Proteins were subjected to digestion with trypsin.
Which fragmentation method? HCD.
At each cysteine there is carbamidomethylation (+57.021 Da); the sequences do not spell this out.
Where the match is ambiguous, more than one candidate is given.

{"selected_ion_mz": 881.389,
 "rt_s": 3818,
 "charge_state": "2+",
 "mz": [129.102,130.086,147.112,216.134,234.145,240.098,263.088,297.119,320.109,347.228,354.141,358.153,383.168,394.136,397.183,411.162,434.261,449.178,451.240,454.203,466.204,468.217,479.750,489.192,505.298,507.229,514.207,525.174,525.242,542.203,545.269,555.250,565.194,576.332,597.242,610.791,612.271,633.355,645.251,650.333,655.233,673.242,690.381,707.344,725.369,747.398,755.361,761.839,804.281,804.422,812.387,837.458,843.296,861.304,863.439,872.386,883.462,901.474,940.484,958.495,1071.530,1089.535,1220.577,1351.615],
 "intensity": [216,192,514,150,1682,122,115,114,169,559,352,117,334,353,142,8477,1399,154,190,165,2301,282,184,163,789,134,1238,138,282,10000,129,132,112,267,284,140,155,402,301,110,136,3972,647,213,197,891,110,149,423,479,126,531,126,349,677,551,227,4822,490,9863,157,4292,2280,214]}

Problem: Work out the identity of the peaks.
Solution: 147.112 = y1; 234.145 = y2; 347.228 = y3; 434.261 = y4; 505.298 = y5; 576.332 = y6; 633.355 = y7; 690.381 = y8; 747.398 = y9; 804.422 = y10; 901.474 = y11; 451.240 = y11++; 958.495 = y12; 479.750 = y12++; 1089.535 = y13; 545.269 = y13++; 1220.577 = y14; 610.791 = y14++; 1351.615 = y15; 761.839 = y18++; 240.098 = b2; 297.119 = b3; 354.141 = b4; 411.162 = b5; 542.203 = b6; 673.242 = b7; 804.281 = b8; 861.304 = b9; 129.102 = y1-H2O; 130.086 = y1-NH3; 216.134 = y2-H2O; 883.462 = y11-H2O; 940.484 = y12-H2O; 1071.530 = y13-H2O; 394.136 = b5-NH3; 525.174 = b6-NH3; 655.233 = b7-H2O; 843.296 = b9-H2O; 383.168 = a5; 514.207 = a6; 645.251 = a7; 872.386 = p-H2O++; 263.088 = int. MM; 320.109 = int. GMM; 397.183 = int. PGGGGA

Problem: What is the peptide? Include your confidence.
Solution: [-17.0265]-QQGGGMMMGPGGGGAASLSK
Estimated confidence: 0.99

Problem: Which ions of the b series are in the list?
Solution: b2, b3, b4, b5, b6, b7, b8 and b9.

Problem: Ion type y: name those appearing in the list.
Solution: y1, y2, y3, y4, y5, y6, y7, y8, y9, y10, y11, y12, y13, y14, y15 and y18.

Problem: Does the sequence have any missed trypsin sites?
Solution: No.

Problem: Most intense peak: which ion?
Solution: It is b6 at m/z 542.203: the first 6 residues (QQGGGM), charge 1+.